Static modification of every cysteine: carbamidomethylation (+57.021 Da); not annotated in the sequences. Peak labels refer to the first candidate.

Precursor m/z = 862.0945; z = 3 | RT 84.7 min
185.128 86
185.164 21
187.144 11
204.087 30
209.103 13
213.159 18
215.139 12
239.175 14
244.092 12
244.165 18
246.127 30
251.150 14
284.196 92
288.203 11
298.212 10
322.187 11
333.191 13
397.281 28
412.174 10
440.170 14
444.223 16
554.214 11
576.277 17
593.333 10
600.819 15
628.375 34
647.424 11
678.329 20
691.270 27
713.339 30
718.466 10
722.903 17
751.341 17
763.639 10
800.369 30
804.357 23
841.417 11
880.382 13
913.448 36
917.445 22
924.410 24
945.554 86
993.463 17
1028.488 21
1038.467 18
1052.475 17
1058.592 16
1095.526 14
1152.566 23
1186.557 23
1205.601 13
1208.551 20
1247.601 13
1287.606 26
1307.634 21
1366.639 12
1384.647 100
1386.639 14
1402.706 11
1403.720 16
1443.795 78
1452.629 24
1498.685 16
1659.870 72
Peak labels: y2 at 333.191, y4 at 576.277, y5 at 713.339, y6 at 800.369, y7 at 913.448, y8 at 1028.488, y10 at 1186.557, y11 at 1287.606, y12 at 1384.647, y13 at 1498.685, b2 at 185.128, b3 at 284.196, b4 at 397.281, b6 at 647.424, b7 at 718.466, b11 2+ at 600.819, y3-NH3 at 444.223, y12-H2O at 1366.639, internal-LHA at 322.187, internal-HACA at 440.170
Leading candidate: AIVILHACAHNPTGTDLSHDQWK [0.99]
Calculated mass: 2583.2652 Da | Mass error: -1.4 ppm | Intensity explained: 39% | Bond coverage: 15 of 22 | Organism: Schistosoma mansoni | Measured neutral mass: 2583.262 Da | Residues the ladder does not order: A1-I2, L5-H6, C8-H10, G14-T15, D20-Q21, W22-K23

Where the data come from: The sample was taken from Schistosoma mansoni. Recorded for this sample: material: male head; time: adult, 45 days after mouse infection; sex: male. The digest was prepared with trypsin.